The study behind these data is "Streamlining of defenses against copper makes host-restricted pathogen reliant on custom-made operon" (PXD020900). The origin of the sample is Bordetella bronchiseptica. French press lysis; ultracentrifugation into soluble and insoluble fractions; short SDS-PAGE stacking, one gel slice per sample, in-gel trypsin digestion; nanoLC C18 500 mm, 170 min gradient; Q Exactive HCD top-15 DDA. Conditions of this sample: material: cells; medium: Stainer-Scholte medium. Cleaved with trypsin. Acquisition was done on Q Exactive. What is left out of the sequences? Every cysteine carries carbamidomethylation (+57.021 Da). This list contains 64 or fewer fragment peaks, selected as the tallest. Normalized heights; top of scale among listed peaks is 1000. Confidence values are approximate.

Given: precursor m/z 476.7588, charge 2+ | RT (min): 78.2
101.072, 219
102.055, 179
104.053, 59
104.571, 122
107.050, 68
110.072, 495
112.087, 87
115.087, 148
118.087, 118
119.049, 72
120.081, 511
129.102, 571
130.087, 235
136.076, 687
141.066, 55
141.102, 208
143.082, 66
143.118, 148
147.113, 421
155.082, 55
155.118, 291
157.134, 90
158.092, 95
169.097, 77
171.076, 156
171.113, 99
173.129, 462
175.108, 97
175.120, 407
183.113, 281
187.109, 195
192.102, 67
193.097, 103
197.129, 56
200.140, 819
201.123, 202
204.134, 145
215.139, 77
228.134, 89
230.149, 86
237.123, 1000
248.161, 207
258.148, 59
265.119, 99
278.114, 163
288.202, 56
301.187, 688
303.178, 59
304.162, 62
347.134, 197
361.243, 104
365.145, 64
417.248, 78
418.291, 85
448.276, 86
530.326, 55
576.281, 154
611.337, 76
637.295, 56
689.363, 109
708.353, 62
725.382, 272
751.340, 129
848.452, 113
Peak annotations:
  147.113 y1
  248.161 y2
  361.243 y3
  448.276 y4
  611.337 y5
  725.382 y6
  228.134 b2
  129.102 y1-18
  130.087 y1-17
  230.149 y2-18
  708.353 y6-17
  200.140 a2
  347.134 internal-NYS-18
  365.145 internal-NYS
  136.076 Y immonium
Leading candidate: NINYSLTK (confidence 0.99)
Chemical formula: C42H69N11O14; Matched intensity: 32%; Bonds covered: 6 of 7; Source protein: Tripartite tricarboxylate transporter family receptor (L490_4783, A0ABR4RFU4); Residues: 104-111; Organism: Bordetella bronchiseptica; Stretches of unproven order: N1-I2